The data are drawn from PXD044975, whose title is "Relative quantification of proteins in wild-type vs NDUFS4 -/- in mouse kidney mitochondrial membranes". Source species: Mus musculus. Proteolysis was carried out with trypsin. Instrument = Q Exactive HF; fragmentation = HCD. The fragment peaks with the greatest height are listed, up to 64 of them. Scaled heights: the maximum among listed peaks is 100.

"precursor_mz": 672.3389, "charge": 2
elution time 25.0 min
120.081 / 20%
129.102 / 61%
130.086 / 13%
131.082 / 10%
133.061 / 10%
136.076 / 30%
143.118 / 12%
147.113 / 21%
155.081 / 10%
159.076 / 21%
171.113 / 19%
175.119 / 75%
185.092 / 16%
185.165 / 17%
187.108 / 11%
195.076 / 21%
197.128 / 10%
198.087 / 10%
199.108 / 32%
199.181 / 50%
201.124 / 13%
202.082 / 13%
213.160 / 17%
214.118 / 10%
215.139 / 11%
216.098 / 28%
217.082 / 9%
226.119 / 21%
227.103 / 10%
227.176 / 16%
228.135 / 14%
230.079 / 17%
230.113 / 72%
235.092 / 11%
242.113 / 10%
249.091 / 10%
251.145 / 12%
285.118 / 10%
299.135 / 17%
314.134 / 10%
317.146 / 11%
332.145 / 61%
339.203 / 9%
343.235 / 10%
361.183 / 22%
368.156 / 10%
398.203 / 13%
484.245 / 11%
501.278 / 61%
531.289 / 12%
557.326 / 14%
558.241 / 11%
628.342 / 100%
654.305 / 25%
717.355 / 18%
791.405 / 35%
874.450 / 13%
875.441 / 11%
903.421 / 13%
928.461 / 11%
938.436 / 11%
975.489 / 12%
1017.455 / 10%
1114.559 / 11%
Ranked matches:
* TQSVLKEPEPTD | very strong, 99%
Chemical formula: C57H94N14O23
Theoretical neutral mass: 1342.6616 Da
Explained intensity: 18%
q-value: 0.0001
Specificity: one end was not made by the enzyme
Order not fixed by the main ion series: T1-Q2, L5-E7, P8-E9, T11-D12
Marked peaks: 217.082 y(2)-18; 230.113 b(2); 235.092 y(2); 299.135 b(3)-18; 314.134 y(3)-18; 317.146 b(3); 332.145 y(3); 398.203 b(4)-18; 558.241 y(5); 928.461 y(8); 1114.559 y(10)